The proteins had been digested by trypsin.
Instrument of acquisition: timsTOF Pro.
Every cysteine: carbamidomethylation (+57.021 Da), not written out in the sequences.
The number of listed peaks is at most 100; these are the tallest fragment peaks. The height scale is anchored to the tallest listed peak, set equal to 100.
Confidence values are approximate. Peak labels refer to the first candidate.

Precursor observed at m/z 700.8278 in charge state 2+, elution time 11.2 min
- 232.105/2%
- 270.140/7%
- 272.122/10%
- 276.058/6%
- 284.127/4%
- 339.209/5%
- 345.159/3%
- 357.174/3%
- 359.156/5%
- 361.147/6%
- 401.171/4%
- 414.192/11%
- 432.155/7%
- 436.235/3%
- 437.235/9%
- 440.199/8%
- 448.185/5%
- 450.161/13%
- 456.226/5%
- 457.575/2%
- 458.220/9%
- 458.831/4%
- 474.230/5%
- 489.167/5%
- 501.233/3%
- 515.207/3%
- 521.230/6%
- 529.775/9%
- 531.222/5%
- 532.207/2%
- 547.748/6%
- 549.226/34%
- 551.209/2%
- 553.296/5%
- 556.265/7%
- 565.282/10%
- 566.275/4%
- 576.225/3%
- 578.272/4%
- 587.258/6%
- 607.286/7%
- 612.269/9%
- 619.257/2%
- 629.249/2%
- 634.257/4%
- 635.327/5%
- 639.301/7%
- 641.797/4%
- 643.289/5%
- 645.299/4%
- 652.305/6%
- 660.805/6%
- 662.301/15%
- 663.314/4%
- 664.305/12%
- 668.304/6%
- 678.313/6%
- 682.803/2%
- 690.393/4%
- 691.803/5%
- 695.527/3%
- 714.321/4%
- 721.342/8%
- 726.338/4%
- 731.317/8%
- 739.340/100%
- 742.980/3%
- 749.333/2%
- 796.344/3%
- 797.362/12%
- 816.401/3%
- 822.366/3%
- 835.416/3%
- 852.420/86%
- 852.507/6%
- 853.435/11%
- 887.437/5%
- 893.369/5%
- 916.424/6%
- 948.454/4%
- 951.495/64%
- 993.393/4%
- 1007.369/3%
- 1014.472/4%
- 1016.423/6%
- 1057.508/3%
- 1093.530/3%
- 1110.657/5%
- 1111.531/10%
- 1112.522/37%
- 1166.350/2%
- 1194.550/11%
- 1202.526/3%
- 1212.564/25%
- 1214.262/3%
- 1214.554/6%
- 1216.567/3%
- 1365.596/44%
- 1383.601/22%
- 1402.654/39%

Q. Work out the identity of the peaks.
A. 436.235 y4, 565.282 y5, 652.305 y6, 739.340 y7, 852.420 y8, 951.495 y9, 1111.531 y10, 556.265 y10++, 1212.564 y11, 450.161 b4, 549.226 b5, 662.301 b6, 749.333 b7, 721.342 y7-H2O, 1093.530 y10-H2O, 547.748 y10-NH3++, 1194.550 y11-H2O, 272.122 b3-H2O, 432.155 b4-H2O, 531.222 b5-H2O, 521.230 a5, 474.230 internal-TCVI

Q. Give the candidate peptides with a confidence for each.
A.
1. STTCVISSESTTK - 0.99